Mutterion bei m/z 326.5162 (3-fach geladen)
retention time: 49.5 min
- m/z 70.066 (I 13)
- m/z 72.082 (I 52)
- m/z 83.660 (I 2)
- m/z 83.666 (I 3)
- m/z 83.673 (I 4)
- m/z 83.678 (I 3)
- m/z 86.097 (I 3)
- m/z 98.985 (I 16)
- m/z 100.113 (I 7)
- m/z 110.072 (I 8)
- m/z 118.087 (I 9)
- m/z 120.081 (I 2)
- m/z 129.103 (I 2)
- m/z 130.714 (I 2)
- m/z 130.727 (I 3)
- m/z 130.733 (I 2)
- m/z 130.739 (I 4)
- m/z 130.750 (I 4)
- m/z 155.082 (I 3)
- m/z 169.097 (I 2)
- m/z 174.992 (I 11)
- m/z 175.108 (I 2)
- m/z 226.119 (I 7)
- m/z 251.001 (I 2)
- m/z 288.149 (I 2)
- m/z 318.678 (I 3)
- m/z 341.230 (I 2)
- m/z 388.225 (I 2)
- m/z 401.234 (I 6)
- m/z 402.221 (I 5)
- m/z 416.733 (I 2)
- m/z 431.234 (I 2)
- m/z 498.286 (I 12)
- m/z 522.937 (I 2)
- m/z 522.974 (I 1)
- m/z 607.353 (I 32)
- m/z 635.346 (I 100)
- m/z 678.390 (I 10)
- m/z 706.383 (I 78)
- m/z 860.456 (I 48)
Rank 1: RMLPHAPGV
Conf.: 0.99
Molecular formula: C43H72N14O10S | Monoisotopic mass: 976.5277 Da | Precursor mass error: -0.9 ppm | Matched intensity: 83% | Cleavages seen: 7 of 8 | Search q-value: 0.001 | Order not shown by the fragments: R1-M2
Assignments:
m/z 70.066: imm. P
m/z 72.082: imm. V
m/z 86.097: imm. L/I
m/z 110.072: imm. H
m/z 118.087: y1
m/z 155.082: int. PG
m/z 169.097: int. AP
m/z 175.108: y2
m/z 226.119: int. APG
m/z 288.149: b2
m/z 401.234: b3
m/z 402.221: b7^2
m/z 498.286: b4
m/z 607.353: a5
m/z 635.346: b5
m/z 678.390: a6
m/z 706.383: b6
m/z 860.456: b8

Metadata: Derived from Homo sapiens. Sample conditions: material: xenograft tumor from NSG mouse; clinical group: acute myeloid leukemia; extract: MHC class I peptides. No protease was added before measurement. What were the spectra measured on? Q Exactive HF.